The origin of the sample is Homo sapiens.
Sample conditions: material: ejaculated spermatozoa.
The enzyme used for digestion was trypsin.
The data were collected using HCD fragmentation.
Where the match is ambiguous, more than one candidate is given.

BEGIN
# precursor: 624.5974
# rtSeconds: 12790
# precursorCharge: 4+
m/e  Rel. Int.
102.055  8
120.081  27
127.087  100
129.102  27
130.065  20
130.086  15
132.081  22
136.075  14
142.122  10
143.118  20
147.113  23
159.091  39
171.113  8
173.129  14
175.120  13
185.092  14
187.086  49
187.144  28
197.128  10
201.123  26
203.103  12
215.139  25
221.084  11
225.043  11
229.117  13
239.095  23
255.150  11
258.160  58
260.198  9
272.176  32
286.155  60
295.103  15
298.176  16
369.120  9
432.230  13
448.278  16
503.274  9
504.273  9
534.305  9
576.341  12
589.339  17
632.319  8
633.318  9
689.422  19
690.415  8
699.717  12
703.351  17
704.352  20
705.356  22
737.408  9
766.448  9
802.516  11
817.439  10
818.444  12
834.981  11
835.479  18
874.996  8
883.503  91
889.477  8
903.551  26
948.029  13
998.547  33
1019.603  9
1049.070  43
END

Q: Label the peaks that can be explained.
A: 147.113 -> y1 | 260.198 -> y2 | 448.278 -> y4 | 576.341 -> y5 | 689.422 -> y6 | 802.516 -> y7 | 903.551 -> y8 | 766.448 -> y13 2+ | 834.981 -> y14 2+ | 883.503 -> y15 2+ | 589.339 -> y15 3+ | 948.029 -> y16 2+ | 998.547 -> y17 2+ | 1049.070 -> y18 2+ | 699.717 -> y18 3+ | 737.408 -> y19 3+ | 286.155 -> b2 | 129.102 -> y1-H2O | 130.086 -> y1-NH3 | 874.996 -> y15-NH3 2+ | 258.160 -> a2 | 173.129 -> int. SL-CO | 185.092 -> int. TT-H2O | 187.144 -> int. IT-CO | 197.128 -> int. IT-H2O | 201.123 -> int. SL | 203.103 -> int. TT | 215.139 -> int. IT | 102.055 -> immonium E | 120.081 -> immonium F | 159.091 -> immonium W | 835.479 -> y14 2+ iso1

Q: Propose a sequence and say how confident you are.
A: VWITTEPHDRFPITLLQTSLK (confidence 99%)

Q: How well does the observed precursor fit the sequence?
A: m/z calculated: 624.5969. Resulting error: +0.8 ppm.

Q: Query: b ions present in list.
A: b2.

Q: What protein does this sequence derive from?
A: Dynein axonemal heavy chain 8 (DNAH8, Q96JB1), residues 3993 to 4013.